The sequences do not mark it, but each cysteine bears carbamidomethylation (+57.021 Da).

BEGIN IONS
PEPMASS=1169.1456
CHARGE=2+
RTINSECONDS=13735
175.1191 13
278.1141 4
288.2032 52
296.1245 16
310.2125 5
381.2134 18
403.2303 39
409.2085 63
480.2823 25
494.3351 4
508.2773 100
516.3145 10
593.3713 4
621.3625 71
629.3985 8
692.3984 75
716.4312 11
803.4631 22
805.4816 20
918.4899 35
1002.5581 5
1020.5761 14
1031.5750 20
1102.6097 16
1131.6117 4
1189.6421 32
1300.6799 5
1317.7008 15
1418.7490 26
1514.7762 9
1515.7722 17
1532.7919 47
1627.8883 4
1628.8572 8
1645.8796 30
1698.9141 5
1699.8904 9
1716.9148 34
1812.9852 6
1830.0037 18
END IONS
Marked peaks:
y1 +R: 175.1191
y2 +L: 288.2032
y3 +D: 403.2303
y4 +I: 516.3145
y5 +L: 629.3985
y6 +S: 716.4312
y7 +S: 803.4631
y8 +D: 918.4899
y9 +I: 1031.5750
y10 +A: 1102.6097
y11 +S: 1189.6421
y12 +Q: 1317.7008
y13 +T: 1418.7490
y14 +N: 1532.7919
y15 +L: 1645.8796
y16 +A: 1716.9148
y17 +L: 1830.0037
b3 +[-17.0265]-QSP: 296.1245
b4 +L: 409.2085
b5 +V: 508.2773
b6 +L: 621.3625
b7 +A: 692.3984
b8 +L: 805.4816
b10 +NT: 1020.5761
y12-NH3: 1300.6799
y14-H2O: 1514.7762
y14-NH3: 1515.7722
y15-NH3: 1628.8572
y16-H2O: 1698.9141
y16-NH3: 1699.8904
y17-NH3: 1812.9852
b3-H2O: 278.1141
b10-H2O: 1002.5581
b11-NH3: 1131.6117
a4: 381.2134
a5: 480.2823
int. PLV: 310.2125
int. PLVLA: 494.3351
Rank 1: [-17.0265]-QSPLVLALNTQSAIDSSLIDLR
Probability: 90%
Lower-ranked matches: none close
Molecular formula: C102H173N27O35
Theoretical neutral mass: 2336.2587 Da
Intensity explained: 99%
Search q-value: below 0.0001
Observed mass: 2336.277 Da
Residues whose order the peaks leave open: Q1-P3

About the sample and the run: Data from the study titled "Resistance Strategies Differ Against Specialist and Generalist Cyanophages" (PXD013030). Sample conditions: organism: Synechococcus; treatment: cyanophage infection. Enzymatic digestion was performed using trypsin. Fragmentation was carried out by HCD, with Q Exactive as the instrument.